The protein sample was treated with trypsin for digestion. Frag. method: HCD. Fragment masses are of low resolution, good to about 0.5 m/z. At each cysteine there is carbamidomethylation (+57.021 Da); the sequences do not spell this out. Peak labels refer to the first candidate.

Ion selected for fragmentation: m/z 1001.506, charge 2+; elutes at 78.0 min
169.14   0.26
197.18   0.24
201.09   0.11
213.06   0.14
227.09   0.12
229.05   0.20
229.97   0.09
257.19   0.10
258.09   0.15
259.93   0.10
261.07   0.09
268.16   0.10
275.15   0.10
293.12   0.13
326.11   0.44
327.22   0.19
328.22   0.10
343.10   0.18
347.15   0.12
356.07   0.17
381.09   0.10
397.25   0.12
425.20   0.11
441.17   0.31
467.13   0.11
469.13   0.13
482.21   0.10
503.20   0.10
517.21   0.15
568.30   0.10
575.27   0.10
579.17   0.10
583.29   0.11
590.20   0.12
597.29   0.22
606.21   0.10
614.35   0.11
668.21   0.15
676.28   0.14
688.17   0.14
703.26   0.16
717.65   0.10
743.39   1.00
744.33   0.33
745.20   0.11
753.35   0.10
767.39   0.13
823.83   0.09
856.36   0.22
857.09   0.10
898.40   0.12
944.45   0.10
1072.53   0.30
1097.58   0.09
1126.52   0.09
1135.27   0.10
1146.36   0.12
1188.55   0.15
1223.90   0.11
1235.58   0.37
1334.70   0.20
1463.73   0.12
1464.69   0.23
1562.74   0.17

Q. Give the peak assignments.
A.
743.39,y6
1235.58,y10
744.33,y6 isotope
1072.53,y9
856.36,y7
1334.70,y11
343.10,b4
1562.74,y13
258.09,y2-NH3
668.21,b7
517.21,y4
767.39,b8
1146.36,b11
1463.73,y12
257.19,y2-H2O
275.15,y2
944.45,y16^2

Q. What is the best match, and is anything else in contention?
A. GGLDPVEVYESLPEELQK
Certainty: near certain

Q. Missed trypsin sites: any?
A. None present.

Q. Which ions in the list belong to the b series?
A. b4, b7, b8 and b11.

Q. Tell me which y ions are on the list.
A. y2, y4, y6, y7, y9, y10, y11, y12, y13 and y16.

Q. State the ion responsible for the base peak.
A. Assignment for m/z 743.39: y6, i.e. the last 6 residues (PEELQK), charge 1+.